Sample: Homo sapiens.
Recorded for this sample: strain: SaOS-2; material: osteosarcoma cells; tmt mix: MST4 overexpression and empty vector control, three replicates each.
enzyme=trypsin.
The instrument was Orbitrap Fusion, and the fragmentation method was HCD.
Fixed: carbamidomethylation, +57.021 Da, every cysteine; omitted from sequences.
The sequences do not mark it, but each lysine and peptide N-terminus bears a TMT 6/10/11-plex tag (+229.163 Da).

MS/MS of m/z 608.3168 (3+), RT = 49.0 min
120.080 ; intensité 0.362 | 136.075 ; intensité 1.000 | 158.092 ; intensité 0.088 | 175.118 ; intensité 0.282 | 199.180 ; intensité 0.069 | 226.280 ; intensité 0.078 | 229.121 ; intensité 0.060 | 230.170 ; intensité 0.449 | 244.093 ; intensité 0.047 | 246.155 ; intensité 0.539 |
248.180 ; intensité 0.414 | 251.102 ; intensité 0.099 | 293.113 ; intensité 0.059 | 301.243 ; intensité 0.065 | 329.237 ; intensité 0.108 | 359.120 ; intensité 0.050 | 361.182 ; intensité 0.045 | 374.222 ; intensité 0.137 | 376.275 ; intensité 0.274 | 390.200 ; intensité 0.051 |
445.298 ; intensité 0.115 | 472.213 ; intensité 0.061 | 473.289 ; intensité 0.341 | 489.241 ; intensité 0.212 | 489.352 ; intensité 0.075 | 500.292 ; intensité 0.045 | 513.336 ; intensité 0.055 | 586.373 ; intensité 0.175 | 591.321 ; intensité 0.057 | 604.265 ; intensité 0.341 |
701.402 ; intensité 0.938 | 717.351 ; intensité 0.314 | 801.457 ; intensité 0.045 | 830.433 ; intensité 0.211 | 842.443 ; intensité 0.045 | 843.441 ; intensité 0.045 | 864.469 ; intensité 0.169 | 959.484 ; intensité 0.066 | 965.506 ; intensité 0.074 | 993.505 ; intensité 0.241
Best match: GSVIDYELIDQDAR [very strong]
PTMs: only the fixed ones
Chemical formula: C76[13C]4H128N19[15N]O28
Cleavages seen: 12 of 13
From protein: Annexin A2 (ANXA2, P07355)
Measured neutral mass: 1821.929 Da
What each peak is: 136.075 is imm Y, 701.402 is b5, 246.155 is y2, 230.170 is intact tag, 604.265 is y5, 473.289 is b3, 717.351 is y6, 175.118 is y1, 993.505 is b7, 489.241 is y4, 830.433 is y7, 586.373 is b4, 864.469 is b6, 374.222 is b2, 445.298 is a3, 158.092 is y1-NH3, 965.506 is a7, 959.484 is y8, 472.213 is y4-NH3, 293.113 is int(YE), 359.120 is int(DQD), 244.093 is int(DQ), 361.182 is y3